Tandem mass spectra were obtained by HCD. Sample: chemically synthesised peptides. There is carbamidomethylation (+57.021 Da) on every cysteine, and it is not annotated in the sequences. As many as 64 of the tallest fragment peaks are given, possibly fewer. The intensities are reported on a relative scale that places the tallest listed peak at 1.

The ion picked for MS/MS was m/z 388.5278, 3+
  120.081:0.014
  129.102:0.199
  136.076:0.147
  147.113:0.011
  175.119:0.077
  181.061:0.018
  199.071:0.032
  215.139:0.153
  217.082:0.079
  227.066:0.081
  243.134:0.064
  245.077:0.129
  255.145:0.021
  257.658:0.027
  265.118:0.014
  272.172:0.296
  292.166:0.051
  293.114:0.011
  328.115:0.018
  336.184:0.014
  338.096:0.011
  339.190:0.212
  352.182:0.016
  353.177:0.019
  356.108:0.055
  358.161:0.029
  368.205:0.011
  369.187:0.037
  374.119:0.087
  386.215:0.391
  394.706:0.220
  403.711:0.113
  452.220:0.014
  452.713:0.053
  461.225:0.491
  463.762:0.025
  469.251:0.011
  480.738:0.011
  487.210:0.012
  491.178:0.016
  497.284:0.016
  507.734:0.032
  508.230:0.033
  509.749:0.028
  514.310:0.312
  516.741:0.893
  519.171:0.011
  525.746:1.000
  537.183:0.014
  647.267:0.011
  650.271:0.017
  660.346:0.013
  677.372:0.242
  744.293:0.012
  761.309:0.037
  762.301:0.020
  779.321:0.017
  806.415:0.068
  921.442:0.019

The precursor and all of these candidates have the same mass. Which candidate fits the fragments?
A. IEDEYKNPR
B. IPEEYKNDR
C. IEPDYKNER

A, that is, IEDEYKNPR. Matched fragment ions of the b and y series: 15 for A, 2 for B and 5 for C.

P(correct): 99%
Peak identities: 136.08 [Y immonium]; 175.12 [y(1)]; 215.14 [a(2)]; 217.08 [internal ED-CO]; 227.07 [internal ED-H2O]; 243.13 [b(2)]; 245.08 [internal ED]; 255.15 [y(2)-NH3]; 257.66 [y(4)++]; 265.12 [internal EY-CO]; 272.17 [y(2)]; 292.17 [internal YK]; 293.11 [internal EY]; 339.19 [y(5)++]; 356.11 [internal EDE-H2O]; 358.16 [b(3)]; 368.21 [y(3)-H2O]; 369.19 [y(3)-NH3]; 374.12 [internal EDE]; 386.22 [y(3)]; 394.71 [y(6)-H2O++]; 403.71 [y(6)++]; 452.22 [y(7)-H2O++]; 452.71 [y(7)-NH3++]; 461.23 [y(7)++]; 497.28 [y(4)-NH3]; 514.31 [y(4)]; 516.74 [y(8)-H2O++]; 525.75 [y(8)++]; 537.18 [internal EDEY]; 650.27 [b(5)]; 660.35 [y(5)-NH3]; 677.37 [y(5)]; 806.42 [y(6)]; 921.44 [y(7)]